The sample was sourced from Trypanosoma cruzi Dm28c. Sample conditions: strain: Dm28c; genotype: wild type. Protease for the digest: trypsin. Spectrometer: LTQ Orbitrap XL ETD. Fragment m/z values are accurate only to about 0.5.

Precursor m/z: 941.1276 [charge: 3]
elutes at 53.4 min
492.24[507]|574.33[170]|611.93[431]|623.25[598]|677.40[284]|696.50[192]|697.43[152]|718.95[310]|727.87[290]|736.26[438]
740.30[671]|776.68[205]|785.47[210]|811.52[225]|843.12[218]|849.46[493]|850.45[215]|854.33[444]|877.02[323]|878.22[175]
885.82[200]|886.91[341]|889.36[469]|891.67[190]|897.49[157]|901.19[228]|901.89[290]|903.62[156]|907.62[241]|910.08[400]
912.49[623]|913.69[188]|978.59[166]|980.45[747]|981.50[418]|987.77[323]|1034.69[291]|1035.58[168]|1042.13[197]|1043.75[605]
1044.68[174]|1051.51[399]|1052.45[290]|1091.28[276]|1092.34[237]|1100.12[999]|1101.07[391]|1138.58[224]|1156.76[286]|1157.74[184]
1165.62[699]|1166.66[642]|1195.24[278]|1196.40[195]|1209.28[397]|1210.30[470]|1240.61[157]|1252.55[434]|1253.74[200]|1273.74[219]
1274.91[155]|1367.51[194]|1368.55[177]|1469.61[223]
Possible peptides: {"RPNGTITPATSSGLTDGGSAMLLMSEEK": "99%"}
Elemental formula: C116H197N33O44S2
Calculated mass: 2820.3634 Da
Precursor mass error: -0.8 ppm
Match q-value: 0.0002
Taxon: Trypanosoma cruzi
Observed mass: 2820.361 Da
Residues the ladder does not order: R1-T7, P8-G13, E27-K28
Labelled peaks:
y4	492.24
y5 +M	623.25
y6 +L	736.26
y7 +L	849.46
y8 +M	980.45
y9 +A	1051.51
y10 +S	1138.58
y12 +GG	1252.55
y13 +D	1367.51
b7	740.30
b13	1240.61
b14++ +L	677.40
b15++ +T	727.87
b16++ +D	785.47
b19++ +GGS	885.82
b22++ +AML	1043.75
b23++ +L	1100.12
b25++ +MS	1209.28
b26++ +E	1273.74
b19-H2O++	877.02
b22-H2O++	1034.69
b24-H2O++	1156.76
b24++ or b12-H2O	1165.62
y7 isotope	850.45
y8 isotope	981.50
y9 isotope	1052.45
y12 isotope	1253.74
y13 isotope	1368.55